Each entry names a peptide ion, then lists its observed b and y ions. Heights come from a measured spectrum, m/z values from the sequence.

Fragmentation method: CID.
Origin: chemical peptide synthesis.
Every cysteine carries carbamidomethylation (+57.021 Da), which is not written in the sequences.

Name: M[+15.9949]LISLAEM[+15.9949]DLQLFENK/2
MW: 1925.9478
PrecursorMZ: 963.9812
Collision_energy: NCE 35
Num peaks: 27
374.211 43 b(3)
390.198 38 y(3)
461.243 10 b(4)
537.267 80 y(4)
574.327 15 b(5)
645.364 18 b(6)
650.351 88 y(5)
733.863 2 y(12)^2+
774.407 10 b(7)
777.379 8 y(13)^2+
778.409 58 y(6)
890.464 8 y(15)^2+
891.493 27 y(7)
921.442 20 b(8)
1006.520 38 y(8)
1036.469 15 b(9)
1149.553 35 b(10)
1153.556 40 y(9)
1277.612 52 b(11)
1282.598 85 y(10)
1353.635 100 y(11)
1390.696 67 b(12)
1466.720 22 y(12)
1537.764 43 b(13)
1553.752 85 y(13)
1666.836 30 y(14)
1780.850 8 b(15)

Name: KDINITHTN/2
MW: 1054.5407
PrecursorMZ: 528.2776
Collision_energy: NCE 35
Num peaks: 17
234.108 26 y(2)
244.129 8 b(2)
357.213 12 b(3)
371.167 15 y(3)
411.727 27 b(7)^2+
462.251 100 b(8)^2+
464.230 6 y(8)^2+
471.256 45 b(4)
472.215 53 y(4)
584.340 35 b(5)
585.299 19 y(5)
685.388 15 b(6)
699.342 14 y(6)
812.426 18 y(7)
822.447 43 b(7)
923.495 4 b(8)
927.453 35 y(8)

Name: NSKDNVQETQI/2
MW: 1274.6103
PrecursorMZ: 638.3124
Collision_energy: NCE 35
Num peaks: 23
202.082 2 b(2)
260.160 6 y(2)
330.177 3 b(3)
361.208 17 y(3)
445.204 4 b(4)
458.212 9 b(8)^2+
490.251 13 y(4)
508.736 12 b(9)^2+
537.775 15 y(9)^2+
559.247 17 b(5)
572.765 100 b(10)^2+
581.291 17 y(10)^2+
618.309 43 y(5)
658.315 39 b(6)
717.378 7 y(6)
786.374 33 b(7)
831.421 3 y(7)
915.417 34 b(8)
946.448 6 y(8)
1016.464 23 b(9)
1074.543 13 y(9)
1144.523 1 b(10)
1161.575 1 y(10)

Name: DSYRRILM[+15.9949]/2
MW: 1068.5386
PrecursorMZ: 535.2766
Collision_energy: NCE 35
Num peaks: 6
166.053 5 y(1)
279.137 2 y(2)
434.247 2 y(6)^2+
452.754 14 b(7)^2+
477.763 100 y(7)^2+
904.500 7 b(7)

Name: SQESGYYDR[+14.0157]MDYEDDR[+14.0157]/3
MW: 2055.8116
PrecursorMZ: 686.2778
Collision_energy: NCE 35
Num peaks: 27
216.098 12 b(2)
304.162 9 y(2)
345.140 7 b(3)
356.151 2 y(5)^2+
419.188 2 y(3)
432.173 4 b(4)
479.185 2 y(7)^2+
489.194 1 b(5)
548.231 5 y(4)
550.736 5 b(9)^2+
564.243 9 y(8)^2+
616.256 3 b(10)^2+
621.756 13 y(9)^2+
652.257 4 b(6)
703.288 16 y(10)^2+
711.294 7 y(5)
755.301 3 b(12)^2+
784.820 7 y(11)^2+
813.330 46 y(12)^2+
815.321 3 b(7)
819.822 1 b(13)^2+
826.321 5 y(6)
856.846 92 y(13)^2+
877.336 10 b(14)^2+
921.368 100 y(14)^2+
934.849 2 b(15)^2+
957.362 2 y(7)

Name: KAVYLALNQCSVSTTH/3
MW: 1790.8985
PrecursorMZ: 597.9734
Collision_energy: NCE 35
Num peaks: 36
257.124 5 y(2)
299.208 12 b(3)
316.156 3 y(6)^2+
323.700 1 b(6)^2+
358.172 19 y(3)
380.242 9 b(7)^2+
396.171 17 y(7)^2+
437.263 10 b(8)^2+
445.204 89 y(4)
460.201 22 y(8)^2+
462.271 14 b(4)
501.293 35 b(9)^2+
517.222 65 y(9)^2+
544.273 39 y(5)
573.764 31 y(10)^2+
575.355 48 b(5)
581.308 73 b(10)^2+
609.283 27 y(11)^2+
624.824 19 b(11)^2+
631.305 100 y(6)
646.392 54 b(6)
665.825 39 y(12)^2+
674.358 41 b(12)^2+
717.874 18 b(13)^2+
747.356 20 y(13)^2+
759.476 60 b(7)
768.398 3 b(14)^2+
791.335 68 y(7)
796.891 3 y(14)^2+
818.922 4 b(15)^2+
832.409 4 y(15)^2+
873.519 22 b(8)
919.394 15 y(8)
1001.578 10 b(9)
1033.437 7 y(9)
1161.609 1 b(10)

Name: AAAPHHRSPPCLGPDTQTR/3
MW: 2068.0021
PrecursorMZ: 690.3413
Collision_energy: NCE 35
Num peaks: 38
311.171 2 b(4)
359.180 8 y(6)^2+
387.691 4 y(7)^2+
404.225 4 y(3)
414.715 6 b(8)^2+
448.230 13 b(5)
463.241 10 b(9)^2+
505.273 44 y(4)
511.768 8 b(10)^2+
524.248 2 y(9)^2+
572.774 17 y(10)^2+
585.289 17 b(6)
591.783 27 b(11)^2+
620.300 19 y(5)
621.301 77 y(11)^2+
648.325 44 b(12)^2+
664.817 44 y(12)^2+
676.836 54 b(13)^2+
717.353 29 y(6)
725.362 4 b(14)^2+
741.390 19 b(7)
742.867 27 y(13)^2+
774.374 50 y(7)
782.875 46 b(15)^2+
811.397 100 y(14)^2+
828.422 27 b(8)
833.399 4 b(16)^2+
879.926 35 y(15)^2+
887.458 17 y(8)
897.429 10 b(17)^2+
925.475 6 b(9)
928.453 62 y(16)^2+
963.971 10 y(17)^2+
1022.528 2 b(10)
1047.489 6 y(9)
1144.542 10 y(10)
1241.594 4 y(11)
1328.626 4 y(12)

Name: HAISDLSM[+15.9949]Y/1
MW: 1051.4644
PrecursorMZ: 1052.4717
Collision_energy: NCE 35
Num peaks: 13
322.187 5 b(3)
329.117 3 y(2)
409.219 5 b(4)
416.149 6 y(3)
524.246 34 b(5)
529.233 18 y(4)
637.330 58 b(6)
644.260 2 y(5)
724.362 46 b(7)
731.292 13 y(6)
844.376 22 y(7)
871.398 100 b(8)
915.413 8 y(8)

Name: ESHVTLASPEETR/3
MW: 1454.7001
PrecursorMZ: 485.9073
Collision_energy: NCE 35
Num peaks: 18
276.167 5 y(2)
316.156 100 y(5)^2+
359.672 36 y(6)^2+
369.693 7 b(7)^2+
395.190 7 y(7)^2+
405.209 7 y(3)
413.209 23 b(8)^2+
453.209 3 b(4)
461.735 2 b(9)^2+
526.256 3 b(10)^2+
534.252 7 y(4)
590.778 2 b(11)^2+
631.305 41 y(5)
667.341 3 b(6)
718.337 8 y(6)
738.378 13 b(7)
789.374 2 y(7)
825.410 33 b(8)

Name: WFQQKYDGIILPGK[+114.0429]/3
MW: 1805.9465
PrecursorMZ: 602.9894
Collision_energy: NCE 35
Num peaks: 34
261.156 15 y(1)
264.661 1 y(4)^2+
318.177 10 y(2)
321.203 4 y(5)^2+
334.155 5 b(2)
377.745 2 y(6)^2+
406.255 3 y(7)^2+
415.230 100 y(3)
441.219 5 b(6)^2+
462.214 41 b(3)
498.732 14 b(7)^2+
527.243 11 b(8)^2+
528.314 46 y(4)
545.301 17 y(9)^2+
583.785 68 b(9)^2+
590.272 43 b(4)
640.327 59 b(10)^2+
641.398 33 y(5)
673.377 11 y(11)^2+
696.869 41 b(11)^2+
718.367 11 b(5)
737.407 22 y(12)^2+
745.396 8 b(12)^2+
754.482 5 y(6)
773.906 18 b(13)^2+
810.941 11 y(13)^2+
811.504 13 y(7)
881.430 2 b(6)
926.531 4 y(8)
996.457 2 b(7)
1053.479 3 b(8)
1166.563 5 b(9)
1279.647 3 b(10)
1392.731 1 b(11)

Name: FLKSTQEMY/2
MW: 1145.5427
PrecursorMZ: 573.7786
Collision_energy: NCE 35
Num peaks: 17
182.081 36 y(1)
261.160 21 b(2)
313.122 26 y(2)
389.255 20 b(3)
417.721 21 b(7)^2+
442.164 11 y(3)
443.702 3 y(7)^2+
476.287 4 b(4)
483.242 65 b(8)^2+
577.334 7 b(5)
671.271 3 y(5)
705.393 44 b(6)
758.303 19 y(6)
834.436 74 b(7)
886.398 62 y(7)
965.476 100 b(8)
999.482 2 y(8)

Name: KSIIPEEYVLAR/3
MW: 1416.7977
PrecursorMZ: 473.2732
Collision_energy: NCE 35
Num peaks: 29
175.119 7 y(1)
180.124 3 y(3)^2+
229.658 12 y(4)^2+
246.156 34 y(2)
270.181 2 b(5)^2+
311.190 33 y(5)^2+
329.218 4 b(3)
334.703 7 b(6)^2+
359.240 100 y(3)
375.711 6 y(6)^2+
399.224 33 b(7)^2+
440.232 2 y(7)^2+
442.302 75 b(4)
458.309 66 y(4)
480.755 12 b(8)^2+
488.759 30 y(8)^2+
530.290 94 b(9)^2+
539.355 2 b(5)
545.301 5 y(9)^2+
586.832 30 b(10)^2+
601.843 2 y(10)^2+
621.372 38 y(5)
622.350 22 b(11)^2+
645.359 4 y(11)^2+
668.398 13 b(6)
750.414 7 y(6)
797.440 36 b(7)
960.504 13 b(8)
1059.572 3 b(9)

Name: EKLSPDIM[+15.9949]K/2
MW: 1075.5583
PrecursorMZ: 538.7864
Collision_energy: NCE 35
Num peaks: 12
258.145 8 b(2)
335.674 15 b(6)^2+
371.229 38 b(3)
407.232 38 y(3)
458.261 23 b(4)
474.265 23 y(8)^2+
522.259 15 y(4)
619.312 92 y(5)
670.341 23 b(6)
706.344 85 y(6)
819.428 100 y(7)
930.460 8 b(8)